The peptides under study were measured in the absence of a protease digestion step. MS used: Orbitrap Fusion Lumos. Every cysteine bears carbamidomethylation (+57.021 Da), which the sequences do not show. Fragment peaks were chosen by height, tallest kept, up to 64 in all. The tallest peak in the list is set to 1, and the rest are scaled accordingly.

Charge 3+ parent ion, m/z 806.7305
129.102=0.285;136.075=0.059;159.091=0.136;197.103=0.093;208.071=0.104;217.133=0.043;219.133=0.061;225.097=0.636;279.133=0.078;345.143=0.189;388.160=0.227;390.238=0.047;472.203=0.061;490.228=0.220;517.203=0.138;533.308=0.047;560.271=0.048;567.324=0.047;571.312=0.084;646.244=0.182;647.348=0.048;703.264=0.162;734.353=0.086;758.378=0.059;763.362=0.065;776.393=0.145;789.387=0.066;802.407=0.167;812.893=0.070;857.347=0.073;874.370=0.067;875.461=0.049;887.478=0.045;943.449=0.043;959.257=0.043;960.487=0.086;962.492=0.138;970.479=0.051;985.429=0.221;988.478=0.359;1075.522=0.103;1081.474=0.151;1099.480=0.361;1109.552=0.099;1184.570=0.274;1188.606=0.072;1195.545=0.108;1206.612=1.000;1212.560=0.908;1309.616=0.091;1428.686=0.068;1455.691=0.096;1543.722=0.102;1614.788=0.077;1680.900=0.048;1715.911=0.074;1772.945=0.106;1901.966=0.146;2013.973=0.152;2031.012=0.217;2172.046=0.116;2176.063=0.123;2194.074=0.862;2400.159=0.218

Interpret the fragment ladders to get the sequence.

The neutral mass is 2417.170 Da for the 3+ precursor at m/z 806.7305.

Start at 19.018 (water plus a proton) and follow the y series from the C-terminus:
y2 219.133: +200.115 = perhaps L/I + S, or T + V (order unknown)
y4 533.308: +314.175 = perhaps K + W (order unknown)
y5 647.348: +114.040 = N
y6 776.393: +129.045 = E
y7 875.461: +99.068 = V
y8 962.492: +87.031 = S
y9 1109.552: +147.060 = F
y10 1206.612: +97.060 = P
y 1715.911: +509.299 = a stretch of undetermined residues
y 1772.945: +57.034 = G
y 2031.012: +258.067 = perhaps E + E
y 2194.074: +163.062 = Y
The last y ion falls 224.10 short of MH+, which corresponds to perhaps H + S (order unknown)

b series, reading in from the N-terminus, initial value a proton (1.007):
b2 225.097: +224.090 = perhaps H + S (order unknown)
b3 388.160: +163.063 = Y
b4 517.203: +129.043 = E
b5 646.244: +129.041 = E
b6 703.264: +57.020 = G
b8 857.347: +154.083 = perhaps G + P (order unknown)
b9 985.429: +128.082 = K
b10 1099.480: +114.051 = N
b11 1212.560: +113.080 = L/I
b12 1309.616: +97.056 = P
b14 1543.722: +234.106 = perhaps A + Y, or F + S, or H + P (order unknown)
b 2013.973: +470.251 = a stretch of undetermined residues
Delta mass, final b ion to full peptide (MH+ minus water): 386.19 = a stretch of undetermined residues

Between the cleavages of b 2013.973 and y 533.308, by the precursor mass: 128.10 = K
Between the cleavages of b 2013.973 and y 219.133, by the precursor mass: 186.08 = W

Combined: [224.090]YEEG[154.083]KNLPFSVENKW[200.115]. These steps give only the mass of each gap. Any L could be I.

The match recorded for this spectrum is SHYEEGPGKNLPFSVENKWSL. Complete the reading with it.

224.090 = SH (calculated 224.091)
154.083 = PG (calculated 154.074)
200.115 = SL (calculated 200.116)
Peptide mass: 2417.165 Da (calculated).

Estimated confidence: firm
Peak assignments: {"136.075": "Imm-Y", "159.091": "Imm-W", "197.103": "a2", "219.133": "y2", "225.097": "b2", "388.160": "b3", "517.203": "b4", "533.308": "y4", "560.271": "PFSVE internal", "646.244": "b5", "647.348": "y5", "703.264": "b6", "758.378": "y6-18", "763.362": "b14-18^2+", "776.393": "y6", "812.893": "b15-18^2+", "857.347": "b8", "875.461": "y7", "943.449": "b17^2+", "962.492": "y8", "985.429": "b9", "1081.474": "b10-18", "1099.480": "b10", "1109.552": "y9", "1184.570": "a11", "1188.606": "y10-18", "1195.545": "b11-17", "1206.612": "y10", "1212.560": "b11", "1309.616": "b12", "1543.722": "b14", "1715.911": "y15", "1772.945": "y16", "1901.966": "y17", "2013.973": "b18", "2031.012": "y18", "2176.063": "y19-18", "2194.074": "y19"}